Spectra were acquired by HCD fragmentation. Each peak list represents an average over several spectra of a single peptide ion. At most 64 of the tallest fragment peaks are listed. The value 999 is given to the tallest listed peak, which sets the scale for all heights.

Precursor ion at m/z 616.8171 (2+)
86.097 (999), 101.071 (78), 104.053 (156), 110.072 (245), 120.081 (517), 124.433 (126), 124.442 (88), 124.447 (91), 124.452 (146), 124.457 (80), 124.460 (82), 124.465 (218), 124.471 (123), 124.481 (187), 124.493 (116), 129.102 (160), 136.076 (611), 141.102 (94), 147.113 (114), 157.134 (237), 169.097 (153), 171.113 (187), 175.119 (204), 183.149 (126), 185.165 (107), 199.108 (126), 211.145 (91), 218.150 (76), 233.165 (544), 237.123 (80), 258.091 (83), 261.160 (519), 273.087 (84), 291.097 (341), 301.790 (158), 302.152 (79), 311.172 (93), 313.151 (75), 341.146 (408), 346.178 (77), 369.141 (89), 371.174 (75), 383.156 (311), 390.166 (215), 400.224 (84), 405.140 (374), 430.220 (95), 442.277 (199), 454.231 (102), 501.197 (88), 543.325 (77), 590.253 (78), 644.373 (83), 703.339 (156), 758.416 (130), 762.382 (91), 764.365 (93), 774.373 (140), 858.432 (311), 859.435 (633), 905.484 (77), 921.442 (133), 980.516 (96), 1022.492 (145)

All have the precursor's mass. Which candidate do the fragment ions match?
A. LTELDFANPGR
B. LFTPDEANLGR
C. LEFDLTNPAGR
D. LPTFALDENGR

Option D.

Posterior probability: 99%
Peak labels: 86.097 immonium L/I, 120.081 immonium F, 175.119 y1, 183.149 a2, 211.145 b2, 346.178 int. PTF, 590.253 y5, 703.339 y6, 758.416 b7, 774.373 y7, 921.442 y8, 1022.492 y9